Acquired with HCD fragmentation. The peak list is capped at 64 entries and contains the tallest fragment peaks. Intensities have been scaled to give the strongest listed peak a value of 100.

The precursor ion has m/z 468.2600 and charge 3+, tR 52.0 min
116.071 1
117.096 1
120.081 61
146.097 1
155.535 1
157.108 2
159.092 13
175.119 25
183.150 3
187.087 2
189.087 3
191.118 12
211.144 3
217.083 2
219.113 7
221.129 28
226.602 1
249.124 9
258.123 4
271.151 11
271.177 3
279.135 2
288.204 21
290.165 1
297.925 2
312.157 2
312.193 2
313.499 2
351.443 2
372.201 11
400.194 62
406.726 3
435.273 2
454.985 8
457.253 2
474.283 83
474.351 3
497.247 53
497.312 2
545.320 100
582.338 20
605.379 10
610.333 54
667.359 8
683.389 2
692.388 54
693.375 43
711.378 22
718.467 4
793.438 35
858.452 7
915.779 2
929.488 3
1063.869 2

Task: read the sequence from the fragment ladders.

A precursor at m/z 468.2600 with charge 3+ means a neutral mass of 1401.758 Da.

Take water plus a proton (19.018) as the start and read the y series from the C-terminus:
y1 175.119: +156.101 = R
y2 288.204: +113.085 = L/I
y3 474.283: +186.079 = W
y4 545.320: +71.037 = A
y5 692.388: +147.068 = F
y6 793.438: +101.050 = T
From the last y ion to the intact peptide (MH+): 609.33 = a stretch that the mass alone does not identify

b ions read from the N-terminal end; the starting point is a proton (1.007):
b2 271.151: +270.144 = a gap that may be N + R (this step gives no order)
b3 400.194: +129.043 = E
b4 497.247: +97.053 = P
b5 610.333: +113.086 = L/I
b6 711.378: +101.045 = T
b7 858.452: +147.074 = F
b8 929.488: +71.036 = A
What is left from the last b ion to MH+ less water: 455.27 = a stretch that the mass alone does not identify

These singly charged ions give only part of the sequence: (270.144 Da)EPLTFAWLR. Leu and Ile weigh the same, so both are written L.

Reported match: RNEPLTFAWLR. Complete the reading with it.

270.144: RN, 270.144 by calculation
Peptide mass: 1401.752 Da (calculated).

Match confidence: 0.99
Interpreted peaks:
m/z 545.320: y4
m/z 474.283: y3
m/z 400.194: b3
m/z 120.081: imm F
m/z 610.333: b5
m/z 692.388: y5
m/z 497.247: b4
m/z 693.375: b6-H2O
m/z 793.438: y6
m/z 175.119: y1
m/z 711.378: b6
m/z 288.204: y2
m/z 582.338: a5
m/z 159.092: imm W
m/z 191.118: int FA-CO
m/z 372.201: a3
m/z 271.151: b2
m/z 249.124: b4^2+
m/z 219.113: int FA
m/z 858.452: b7
m/z 258.123: int AW
m/z 929.488: b8
m/z 271.177: y2-NH3
m/z 183.150: int PL-CO
m/z 211.144: int PL
m/z 683.389: a6
m/z 157.108: y1-H2O
m/z 457.253: y3-NH3
m/z 312.193: int PLT